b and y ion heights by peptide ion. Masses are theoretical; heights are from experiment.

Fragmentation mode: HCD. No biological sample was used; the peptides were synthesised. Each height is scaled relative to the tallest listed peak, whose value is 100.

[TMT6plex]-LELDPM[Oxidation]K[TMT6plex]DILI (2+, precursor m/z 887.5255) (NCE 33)
peak 245.186 2 "y(2)"
peak 343.254 15 "b(1)"
peak 472.297 20 "b(2)"
peak 473.297 2 "y(4)"
peak 585.381 9 "b(3)"
peak 651.381 4 "b(7)++"
peak 651.881 3 "y(9)++"
peak 700.408 100 "b(4)"
peak 708.894 42 "b(8)++"
peak 765.436 39 "b(9)++"
peak 821.978 46 "b(10)++"
peak 830.555 2 "y(5)"
peak 1074.643 25 "y(7)"
peak 1189.670 3 "y(8)"
peak 1302.754 1 "y(9)"
peak 1431.797 2 "y(10)"

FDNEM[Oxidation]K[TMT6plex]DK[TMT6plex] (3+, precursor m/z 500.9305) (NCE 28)
peak 263.103 43 "b(2)"
peak 376.276 37 "y(1)"
peak 377.146 14 "b(3)"
peak 424.784 80 "y(3)++"
peak 491.303 45 "y(2)"
peak 498.302 100 "y(4)++"
peak 505.744 5 "b(6)++"
peak 506.188 9 "b(4)"
peak 562.823 46 "y(5)++"
peak 619.844 75 "y(6)++"
peak 677.358 54 "y(7)++"

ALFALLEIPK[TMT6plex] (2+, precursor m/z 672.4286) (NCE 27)
peak 185.128 2 "b(2)"
peak 332.197 12 "b(3)"
peak 376.276 8 "y(1)"
peak 403.234 17 "b(4)"
peak 473.328 100 "y(2)"
peak 516.318 19 "b(5)"
peak 586.413 22 "y(3)"
peak 629.402 11 "b(6)"
peak 715.455 26 "y(4)"
peak 758.445 18 "b(7)"
peak 828.539 21 "y(5)"
peak 871.529 5 "b(8)"
peak 941.623 5 "y(6)"
peak 1012.660 2 "y(7)"

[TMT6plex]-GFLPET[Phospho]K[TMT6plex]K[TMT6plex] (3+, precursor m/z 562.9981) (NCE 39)
peak 287.192 19 "b(1)"
peak 367.270 75 "y(2)++"
peak 376.276 55 "y(1)"
peak 434.260 65 "b(2)"
peak 547.344 100 "b(3)"
peak 570.825 6 "y(5)++"
peak 773.440 20 "b(5)"